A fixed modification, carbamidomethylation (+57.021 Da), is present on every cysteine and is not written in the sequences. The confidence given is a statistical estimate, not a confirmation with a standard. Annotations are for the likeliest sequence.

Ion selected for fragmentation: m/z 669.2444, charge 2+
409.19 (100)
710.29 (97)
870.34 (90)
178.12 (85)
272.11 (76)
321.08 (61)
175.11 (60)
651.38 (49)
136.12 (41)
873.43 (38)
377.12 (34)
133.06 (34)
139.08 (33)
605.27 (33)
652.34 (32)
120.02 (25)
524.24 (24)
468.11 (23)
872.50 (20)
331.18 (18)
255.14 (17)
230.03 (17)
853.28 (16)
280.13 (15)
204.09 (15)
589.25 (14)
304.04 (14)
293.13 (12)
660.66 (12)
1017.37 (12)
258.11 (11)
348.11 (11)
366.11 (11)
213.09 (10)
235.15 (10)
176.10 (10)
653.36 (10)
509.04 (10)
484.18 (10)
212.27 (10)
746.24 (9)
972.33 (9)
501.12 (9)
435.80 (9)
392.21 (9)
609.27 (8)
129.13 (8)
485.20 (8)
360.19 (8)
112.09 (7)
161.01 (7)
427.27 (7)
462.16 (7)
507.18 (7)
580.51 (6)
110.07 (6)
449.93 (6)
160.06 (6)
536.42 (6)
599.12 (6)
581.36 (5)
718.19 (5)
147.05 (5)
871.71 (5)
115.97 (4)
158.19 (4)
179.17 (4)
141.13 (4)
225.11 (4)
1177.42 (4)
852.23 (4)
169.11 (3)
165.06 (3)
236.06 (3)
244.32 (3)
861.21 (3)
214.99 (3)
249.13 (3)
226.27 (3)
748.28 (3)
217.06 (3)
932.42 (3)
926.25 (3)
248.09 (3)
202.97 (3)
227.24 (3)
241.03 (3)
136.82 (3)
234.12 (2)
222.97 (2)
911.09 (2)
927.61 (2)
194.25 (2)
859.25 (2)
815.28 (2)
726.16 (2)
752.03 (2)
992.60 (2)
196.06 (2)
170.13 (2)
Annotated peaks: {"y3": 409.19, "y6": 710.29, "y7": 870.34, "y2": 272.11, "b2": 321.08, "y1": 175.11, "a1": 133.06, "Imm-F": 120.02, "y4": 524.24, "b3": 468.11, "y2-NH3": 255.14, "y7-NH3": 853.28, "y9++": 589.25, "b2-NH3": 304.04, "a2": 293.13, "y8": 1017.37, "y7++": 435.80, "y3-NH3": 392.21, "y4-NH3": 507.18, "Imm-H": 110.07, "y9": 1177.42, "y7-H2O": 852.23}
Potential peptides:
1. CCFCGEDHPR [very strong, 99%]
Precursor error: -0.3 ppm | Cleavages seen: 8 of 9 | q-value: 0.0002 | Order not shown by the fragments: G5-E6

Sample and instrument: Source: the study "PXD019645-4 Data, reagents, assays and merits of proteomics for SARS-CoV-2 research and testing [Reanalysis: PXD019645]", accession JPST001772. Proteolysis was carried out with trypsin. Which instrument? Orbitrap Fusion Lumos. The fragment scans are low resolution (about ±0.5 m/z).